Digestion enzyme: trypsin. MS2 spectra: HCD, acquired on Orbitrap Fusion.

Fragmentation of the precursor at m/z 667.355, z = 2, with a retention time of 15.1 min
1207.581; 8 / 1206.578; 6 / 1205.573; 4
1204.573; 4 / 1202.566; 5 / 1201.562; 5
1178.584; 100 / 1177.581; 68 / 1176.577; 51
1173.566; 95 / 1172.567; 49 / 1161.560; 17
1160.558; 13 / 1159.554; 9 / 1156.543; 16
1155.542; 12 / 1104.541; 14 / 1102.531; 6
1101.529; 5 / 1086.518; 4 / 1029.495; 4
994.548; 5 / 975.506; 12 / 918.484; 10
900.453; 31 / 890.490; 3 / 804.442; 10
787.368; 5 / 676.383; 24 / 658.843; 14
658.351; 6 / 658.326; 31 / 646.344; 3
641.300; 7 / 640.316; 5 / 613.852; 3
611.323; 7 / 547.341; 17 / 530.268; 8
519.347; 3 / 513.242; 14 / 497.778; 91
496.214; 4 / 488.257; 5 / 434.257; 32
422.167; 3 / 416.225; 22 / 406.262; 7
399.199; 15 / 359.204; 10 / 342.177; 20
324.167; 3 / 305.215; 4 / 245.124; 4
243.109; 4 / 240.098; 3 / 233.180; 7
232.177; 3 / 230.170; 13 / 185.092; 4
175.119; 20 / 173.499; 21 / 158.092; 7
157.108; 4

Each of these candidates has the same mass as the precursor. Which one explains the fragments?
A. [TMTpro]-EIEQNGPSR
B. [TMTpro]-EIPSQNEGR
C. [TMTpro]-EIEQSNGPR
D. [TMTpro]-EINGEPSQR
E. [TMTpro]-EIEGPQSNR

[TMTpro]-EIEQNGPSR, option A. Matched b and y ions per candidate: 13 for A, 5 for B, 9 for C, 5 for D and 7 for E.

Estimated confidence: 0.99
Matched peaks: y1 at 175.12, y3 at 359.20, y4 at 416.23, y5 at 530.27, y6 at 658.33, y7 at 787.37, y8 at 900.45, b1 at 434.26, b2 at 547.34, b3 at 676.38, b4 at 804.44, b5 at 918.48, b6 at 975.51, y1-H2O at 157.11, y1-NH3 at 158.09, y2-NH3 at 245.12, y3-NH3 at 342.18, y4-NH3 at 399.20, y5-NH3 at 513.24, y6-H2O at 640.32, y6-NH3 at 641.30, a1 at 406.26, a2 at 519.35, a5 at 890.49, parent-H2O^2 at 658.35, parent-NH3^2 at 658.84, whole tag at 305.22